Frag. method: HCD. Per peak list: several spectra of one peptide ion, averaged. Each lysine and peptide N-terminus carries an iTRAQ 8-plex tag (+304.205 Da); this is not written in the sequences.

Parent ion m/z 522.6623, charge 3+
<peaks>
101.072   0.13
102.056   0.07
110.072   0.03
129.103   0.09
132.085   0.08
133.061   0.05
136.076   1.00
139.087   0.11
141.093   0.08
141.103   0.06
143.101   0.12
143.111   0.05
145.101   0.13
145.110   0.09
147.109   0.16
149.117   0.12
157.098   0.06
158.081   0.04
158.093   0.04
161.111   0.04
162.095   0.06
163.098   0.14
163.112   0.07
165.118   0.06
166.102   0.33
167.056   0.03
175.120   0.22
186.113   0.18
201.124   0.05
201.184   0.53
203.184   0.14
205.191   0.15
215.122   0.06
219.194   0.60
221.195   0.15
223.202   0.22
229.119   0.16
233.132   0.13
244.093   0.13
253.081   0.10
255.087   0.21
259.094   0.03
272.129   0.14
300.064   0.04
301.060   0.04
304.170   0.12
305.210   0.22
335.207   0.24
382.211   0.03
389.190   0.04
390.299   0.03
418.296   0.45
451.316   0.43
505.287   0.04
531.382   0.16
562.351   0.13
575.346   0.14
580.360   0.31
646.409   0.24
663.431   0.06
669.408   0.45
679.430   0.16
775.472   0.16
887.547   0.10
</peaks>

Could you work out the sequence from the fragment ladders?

A precursor at m/z 522.6623 with charge 3+ means a neutral mass of 1564.965 Da.

y series, read from the C-terminus, starting from water plus a proton (19.018):
y1 451.316: +432.298 = K(+304.21)
y2 580.360: +129.044 = E
y3 679.430: +99.070 = V
What is left from the last y ion to MH+: 886.54 = residues not identified by this step

Beginning at a proton (1.007), read the b ions from the N-terminus:
b1 418.296: +417.289 = L/I with the terminal +304.21
b2 531.382: +113.086 = L/I
b3 646.409: +115.027 = D
b5 887.547: +241.138 = tentatively L/I + Q, order unknown
Beyond the last b ion, up to the whole peptide (MH+, less water): 660.41 = residues not identified by this step

Partial sequence: LLD<gap 241.138>VEK. I and L are not distinguished.

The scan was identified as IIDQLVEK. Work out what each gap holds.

241.138 = QL (calculated 241.143)
Calculated mass 1564.965 Da; observed 1564.965 Da.

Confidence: almost certain, 99%
Peaks accounted for:
418.296	b1+
451.316	y1+
580.360	y2+
646.409	b3+
305.210	whole tag
531.382	b2+
775.472	y4-NH3+
679.430	y3+
562.351	y2-H2O+
101.072	Imm-Q
887.547	b5+
102.056	Imm-E
390.299	a1+